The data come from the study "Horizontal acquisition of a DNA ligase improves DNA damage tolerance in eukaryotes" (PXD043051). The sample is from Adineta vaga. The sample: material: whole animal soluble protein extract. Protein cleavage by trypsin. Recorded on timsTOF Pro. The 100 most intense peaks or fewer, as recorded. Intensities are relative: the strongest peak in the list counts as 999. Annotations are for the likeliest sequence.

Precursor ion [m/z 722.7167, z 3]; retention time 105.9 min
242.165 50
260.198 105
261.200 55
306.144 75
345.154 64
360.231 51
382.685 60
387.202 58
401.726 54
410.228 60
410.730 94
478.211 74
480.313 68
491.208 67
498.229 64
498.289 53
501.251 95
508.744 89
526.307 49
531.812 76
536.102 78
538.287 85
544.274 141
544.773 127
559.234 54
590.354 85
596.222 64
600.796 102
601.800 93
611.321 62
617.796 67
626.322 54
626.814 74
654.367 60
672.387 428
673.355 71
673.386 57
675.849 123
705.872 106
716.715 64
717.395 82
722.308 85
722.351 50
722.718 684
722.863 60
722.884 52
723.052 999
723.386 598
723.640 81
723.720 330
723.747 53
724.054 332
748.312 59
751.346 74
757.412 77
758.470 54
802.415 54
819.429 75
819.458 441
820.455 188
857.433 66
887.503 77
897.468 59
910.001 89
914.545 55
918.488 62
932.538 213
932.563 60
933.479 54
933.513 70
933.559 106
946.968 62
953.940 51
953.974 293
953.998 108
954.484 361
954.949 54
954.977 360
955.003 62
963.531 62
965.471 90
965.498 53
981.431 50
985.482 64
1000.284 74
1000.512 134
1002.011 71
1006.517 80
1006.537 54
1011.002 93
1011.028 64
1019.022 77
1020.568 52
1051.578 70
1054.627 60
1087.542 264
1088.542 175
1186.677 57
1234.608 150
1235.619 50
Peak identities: 260.198 is y2, 306.144 is int. SAF, 410.228 is b7²⁺, 498.229 is int. DERP, 544.274 is y9²⁺, 544.773 is y9²⁺ iso1, 617.796 is y10²⁺, 654.367 is b6-H2O, 672.387 is b6, 673.386 is b6 iso1, 716.715 is precursor-H2O³⁺, 722.718 is precursor³⁺, 723.052 is precursor³⁺ iso1, 723.386 is precursor³⁺ iso2, 723.720 is precursor³⁺ iso3, 757.412 is y6, 802.415 is b7-NH3, 819.458 is b7, 820.455 is b7 iso1, 914.545 is b8-H2O, 932.538 is b8, 953.974 is b16²⁺, 954.484 is b16²⁺ iso1, 1000.512 is y8, 1002.011 is b17-NH3²⁺, 1087.542 is y9, 1088.542 is y9 iso1, 1234.608 is y10, 1235.619 is y10 iso1
Putative peptide: RPLSAFFLFSQDERPDIK
Match confidence: 99%
Lower-ranked matches: none
Modified residues: none
Elemental formula: C100H152N26O28
Monoisotopic mass: 2165.1269 Da
Precursor error: +0.6 ppm
Observed mass: 2165.128 Da
Order taken from the database: R1-F6, Q11-D12, E13-D16, I17-K18